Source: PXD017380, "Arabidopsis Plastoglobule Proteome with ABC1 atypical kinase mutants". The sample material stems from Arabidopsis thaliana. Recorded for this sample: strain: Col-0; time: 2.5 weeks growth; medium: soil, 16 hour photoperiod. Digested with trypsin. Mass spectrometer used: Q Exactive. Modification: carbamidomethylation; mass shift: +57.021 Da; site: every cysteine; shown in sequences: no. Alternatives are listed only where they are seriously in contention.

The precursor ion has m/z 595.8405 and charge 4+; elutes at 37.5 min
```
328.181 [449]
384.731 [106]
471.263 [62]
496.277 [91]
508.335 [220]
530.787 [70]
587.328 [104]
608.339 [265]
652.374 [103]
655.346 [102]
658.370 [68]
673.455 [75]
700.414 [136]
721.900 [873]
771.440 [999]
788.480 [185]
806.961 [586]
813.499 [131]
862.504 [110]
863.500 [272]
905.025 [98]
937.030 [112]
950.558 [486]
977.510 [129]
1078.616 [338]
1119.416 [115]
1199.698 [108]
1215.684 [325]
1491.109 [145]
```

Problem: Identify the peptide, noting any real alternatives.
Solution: PSIPIM(+15.99)LAVGAVHQHLIQNGLR
Assignment confidence: fairly confident, 95%
Other candidates: none in contention

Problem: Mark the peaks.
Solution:
| m/z | ion |
|---|---|
| 587.33 | y5 |
| 700.41 | y6 |
| 813.50 | y7 |
| 950.56 | y8 |
| 1078.62 | y9 |
| 1215.68 | y10 |
| 608.34 | y10++ |
| 721.90 | y13++ |
| 771.44 | y14++ |
| 806.96 | y15++ |
| 863.50 | y16++ |
| 937.03 | y17++ |
| 655.35 | b6 |
| 905.03 | y17-CH4SO++ |
| 471.26 | int(IPIM(+15.99)) |

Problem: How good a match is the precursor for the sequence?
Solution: Error +5.0 ppm vs. calculated m/z 595.8375.

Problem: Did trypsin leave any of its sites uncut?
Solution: Count: 0.